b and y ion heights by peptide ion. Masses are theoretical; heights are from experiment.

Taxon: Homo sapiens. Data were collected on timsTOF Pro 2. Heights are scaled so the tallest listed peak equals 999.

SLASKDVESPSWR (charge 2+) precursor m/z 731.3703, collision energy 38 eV
272.160 513 b3
359.193 313 b4
361.198 191 y2
487.287 443 b5
545.283 521 y4
602.314 999 b6
632.315 678 y5
701.383 96 b7
761.358 513 y6
830.425 182 b8
860.426 217 y7
917.457 96 b9
975.453 730 y8
1103.548 96 y9
1190.580 495 y10
1261.617 252 y11

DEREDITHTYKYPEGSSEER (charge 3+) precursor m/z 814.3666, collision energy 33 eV
445.696 390 y8++
498.723 804 b8++
527.228 264 y9++
530.221 781 b4
549.247 804 b9++
591.275 459 y10++
630.778 287 b10++
645.247 390 b5
664.290 436 y6
672.807 299 y11++
694.826 287 b11++
758.332 299 b6
776.357 655 b12++
859.379 126 b7
890.385 999 y8
996.438 115 b8
1053.448 115 y9
1069.469 299 b18++
1097.486 620 b9
1133.990 723 b19++
1260.549 655 b10

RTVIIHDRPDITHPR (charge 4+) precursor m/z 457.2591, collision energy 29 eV
258.156 183 b2
272.172 125 y2
357.224 830 b3
409.231 608 y3
470.309 386 b4
496.275 999 y8++
510.278 246 y4
553.789 280 y9++
583.393 319 b5
602.333 343 b10++
622.318 222 y10++
623.362 193 y5
658.875 232 b11++
678.860 145 y11++
709.399 150 b12++
720.452 212 b6
835.442 53 y7
835.460 106 y14++
835.478 48 b7

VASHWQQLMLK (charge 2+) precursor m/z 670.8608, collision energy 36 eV
260.197 954 y2
391.237 984 y3
395.204 999 b4
504.321 848 y4
581.283 787 b5
632.380 166 y5
709.342 303 b6
760.439 348 y6
837.400 348 b7
946.518 575 y7
950.484 333 b8
1081.525 166 b9
1170.609 166 y9

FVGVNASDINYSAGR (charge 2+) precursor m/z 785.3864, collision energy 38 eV
247.144 85 b2
303.178 530 y3
304.166 676 b3
390.210 169 y4
403.234 722 b4
517.277 169 b5
553.273 346 y5
588.314 200 b6
667.316 776 y6
675.346 407 b7
780.400 277 y7
790.373 292 b8
895.427 85 y8
903.457 169 b9
982.459 423 y9
1053.496 999 y10
1167.539 346 y11
1267.595 438 b12
1323.629 292 y13

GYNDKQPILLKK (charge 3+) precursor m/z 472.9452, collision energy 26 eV
275.208 749 y2
289.632 708 b5++
356.260 520 y6++
388.292 291 y3
450.162 874 b4
501.376 437 y4
541.850 999 y9++
578.257 614 b5
598.872 916 y10++
614.460 677 y5
706.315 468 b6
711.513 677 y6
803.368 219 b7
839.571 125 y7
916.452 801 b8

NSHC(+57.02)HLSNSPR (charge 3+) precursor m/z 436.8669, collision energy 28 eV
339.141 360 b3
473.247 267 y4
560.279 999 y5
597.775 128 y10++
636.231 128 b5
810.422 290 y7

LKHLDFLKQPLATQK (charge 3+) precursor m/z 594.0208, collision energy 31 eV
329.200 500 y6++
376.219 529 y3
379.245 162 b3
393.229 720 y7++
447.256 411 y4
457.277 147 y8++
492.329 779 b4
560.340 558 y5
562.335 147 b9++
607.356 793 b5
657.393 735 y6
701.409 999 y12++
702.922 984 b12++
754.425 749 b6
769.938 984 y13++
785.452 646 y7
867.509 397 b7
913.547 162 y8
1026.631 970 y9
1123.662 955 b9
1173.699 176 y10
1288.726 940 y11

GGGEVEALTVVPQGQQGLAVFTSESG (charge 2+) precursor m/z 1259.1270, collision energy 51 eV
529.225 738 b6
600.262 538 b7
627.262 461 y6
713.346 922 b8
726.330 569 y7
797.368 538 y8
814.394 599 b9
913.463 369 b10
1012.531 569 b11
1109.584 446 b12
1505.723 154 y15
1604.792 154 y16
1607.802 999 b17

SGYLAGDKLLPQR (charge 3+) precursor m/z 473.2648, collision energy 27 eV
308.124 270 b3
377.750 519 y6++
400.230 756 y3
421.208 135 b4
435.264 561 y7++
463.775 157 y8++
492.245 238 b5
499.293 670 y9++
513.314 999 y4
549.267 205 b6
555.835 680 y10++
626.398 794 y5
637.367 475 y11++
664.294 65 b7
665.878 416 y12++
754.493 340 y6
869.520 65 y7
905.473 259 b9
926.542 221 y8
997.579 427 y9
1110.663 265 y10

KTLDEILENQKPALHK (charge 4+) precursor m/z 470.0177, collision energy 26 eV
284.172 999 y2
343.234 842 b3
397.256 490 y3
458.261 431 b4
532.796 705 y9++
565.346 235 y5
587.304 999 b5
693.441 509 y6
700.388 196 b6
1064.585 803 y9

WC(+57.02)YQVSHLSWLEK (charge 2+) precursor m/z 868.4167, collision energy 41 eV
347.117 999 b2
510.181 228 b3
575.319 724 y4
638.239 94 b4
662.351 511 y5
737.308 212 b5
775.435 260 y6
912.494 205 y7
961.398 220 b7
999.526 559 y8
1161.515 79 b9
1226.653 197 y10
1389.716 448 y11
1460.678 87 b11
1549.747 299 y12

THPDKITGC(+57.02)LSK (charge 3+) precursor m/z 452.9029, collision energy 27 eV
239.114 346 b2
333.168 269 y6++
346.690 538 b6++
507.260 858 y4
511.271 500 y9++
559.797 615 y10++
564.281 999 y5
665.329 973 y6
692.373 628 b6
778.413 819 y7
906.508 295 y8
1021.535 577 y9